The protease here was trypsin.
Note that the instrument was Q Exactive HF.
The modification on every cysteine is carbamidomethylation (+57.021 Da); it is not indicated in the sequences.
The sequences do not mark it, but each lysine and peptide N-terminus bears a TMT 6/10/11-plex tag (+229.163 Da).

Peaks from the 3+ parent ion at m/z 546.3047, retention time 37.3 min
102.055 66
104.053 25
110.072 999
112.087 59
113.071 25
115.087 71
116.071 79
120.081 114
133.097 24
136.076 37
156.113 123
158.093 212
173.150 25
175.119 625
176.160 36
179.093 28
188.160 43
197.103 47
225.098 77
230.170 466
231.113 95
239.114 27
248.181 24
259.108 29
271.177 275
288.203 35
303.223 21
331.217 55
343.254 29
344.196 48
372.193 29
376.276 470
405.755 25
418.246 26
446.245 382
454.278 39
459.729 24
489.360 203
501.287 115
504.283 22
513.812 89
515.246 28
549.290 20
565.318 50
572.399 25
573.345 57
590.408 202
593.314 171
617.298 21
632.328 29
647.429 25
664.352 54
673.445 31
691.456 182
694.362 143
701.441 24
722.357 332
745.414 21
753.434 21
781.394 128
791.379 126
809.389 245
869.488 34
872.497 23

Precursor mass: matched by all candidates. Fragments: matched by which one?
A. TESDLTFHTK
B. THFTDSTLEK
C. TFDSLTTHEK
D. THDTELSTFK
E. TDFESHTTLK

Answer: E
Tally of matched b and y ions: 2 for A, 3 for B, 3 for C, 2 for D and 9 for E.

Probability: 0.99
Peak labels: 110.072 Imm-H, 376.276 y1, 230.170 cleaved tag, 446.245 b2, 722.357 b4, 809.389 b5, 489.360 y2, 590.408 y3, 691.456 y4, 593.314 b3, 694.362 a4, 781.394 a5, 791.379 b5-H2O, 120.081 Imm-F, 225.098 int(SH), 102.055 Imm-E, 331.217 b1, 565.318 a3, 197.103 int(SH-CO), 673.445 y4-H2O, 515.246 b7-H2O 2+, 239.114 int(HT), 418.246 a2, 572.399 y3-H2O, 405.755 y5-H2O 2+, 303.223 a1